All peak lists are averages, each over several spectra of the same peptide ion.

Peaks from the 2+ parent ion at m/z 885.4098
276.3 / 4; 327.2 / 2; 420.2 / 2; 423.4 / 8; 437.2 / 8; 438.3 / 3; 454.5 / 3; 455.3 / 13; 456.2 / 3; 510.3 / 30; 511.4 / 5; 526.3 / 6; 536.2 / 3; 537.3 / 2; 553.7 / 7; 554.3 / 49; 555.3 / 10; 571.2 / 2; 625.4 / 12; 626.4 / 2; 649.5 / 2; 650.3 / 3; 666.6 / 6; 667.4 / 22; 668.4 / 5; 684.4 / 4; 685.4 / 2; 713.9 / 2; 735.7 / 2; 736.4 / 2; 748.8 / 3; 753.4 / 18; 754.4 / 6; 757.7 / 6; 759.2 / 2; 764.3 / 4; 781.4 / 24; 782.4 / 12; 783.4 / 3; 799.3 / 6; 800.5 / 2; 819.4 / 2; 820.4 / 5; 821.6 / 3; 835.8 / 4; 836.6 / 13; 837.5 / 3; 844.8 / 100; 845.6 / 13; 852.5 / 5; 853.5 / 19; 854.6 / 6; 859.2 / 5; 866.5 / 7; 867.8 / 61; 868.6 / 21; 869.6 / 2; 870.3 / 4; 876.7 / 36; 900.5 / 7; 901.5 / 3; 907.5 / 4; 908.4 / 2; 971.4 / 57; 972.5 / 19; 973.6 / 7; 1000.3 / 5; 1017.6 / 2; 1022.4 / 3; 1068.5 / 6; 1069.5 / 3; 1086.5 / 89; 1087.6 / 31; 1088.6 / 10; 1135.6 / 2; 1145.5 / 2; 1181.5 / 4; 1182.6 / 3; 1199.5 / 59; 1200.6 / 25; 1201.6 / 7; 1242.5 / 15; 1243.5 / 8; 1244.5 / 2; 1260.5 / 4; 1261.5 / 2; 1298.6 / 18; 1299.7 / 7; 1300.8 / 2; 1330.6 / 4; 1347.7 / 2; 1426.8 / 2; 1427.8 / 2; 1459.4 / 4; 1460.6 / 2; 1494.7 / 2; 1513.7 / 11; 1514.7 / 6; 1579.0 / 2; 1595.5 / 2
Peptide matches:
1. QQSQVLDAM[+15.9949]QDSFTR (very strong, 99%)
Calculated monoisotopic mass: 1768.8050 Da | Explained intensity: 62% | Protein: Clusterin (Clu, P05371)
What each peak is: 276.3 [y(2)] | 327.2 [b(3)-NH3] | 423.4 [y(3)] | 455.3 [b(4)-NH3] | 456.2 [b(4)-NH3+i] | 510.3 [y(4)] | 511.4 [y(4)+i] | 554.3 [b(5)-NH3] | 555.3 [b(5)-NH3+i] | 625.4 [y(5)] | 626.4 [y(5)+i] | 667.4 [b(6)-NH3] | 668.4 [b(6)-NH3+i] | 684.4 [b(6)] | 685.4 [b(6)+i] | 713.9 [y(12)²⁺] | 736.4 [y(6)-NH3] | 753.4 [y(6)] | 754.4 [y(6)+i] | 781.4 [b(7)-H2O] | 852.5 [b(8)-H2O] | 853.5 [b(8)-NH3] | 854.6 [b(8)-NH3+i] | 876.7 [prec-H2O²⁺] | 900.5 [y(7)] | 901.5 [y(7)+i] | 971.4 [y(8)] | 972.5 [y(8)+i] | 1017.6 [b(9)] | 1068.5 [y(9)-H2O] | 1086.5 [y(9)] | 1087.6 [y(9)+i] | 1145.5 [b(10)] | 1181.5 [y(10)-H2O] | 1199.5 [y(10)] | 1200.6 [y(10)+i] | 1242.5 [b(11)-H2O] | 1260.5 [b(11)] | 1261.5 [b(11)+i] | 1298.6 [y(11)] | 1299.7 [y(11)+i] | 1330.6 [b(12)-NH3] | 1347.7 [b(12)] | 1494.7 [b(13)] | 1513.7 [y(13)] | 1514.7 [y(13)+i]

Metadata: Species sampled: Rattus norvegicus. Method used for fragmentation: CID. Low-resolution MS/MS; allow 0.5 m/z on fragment masses.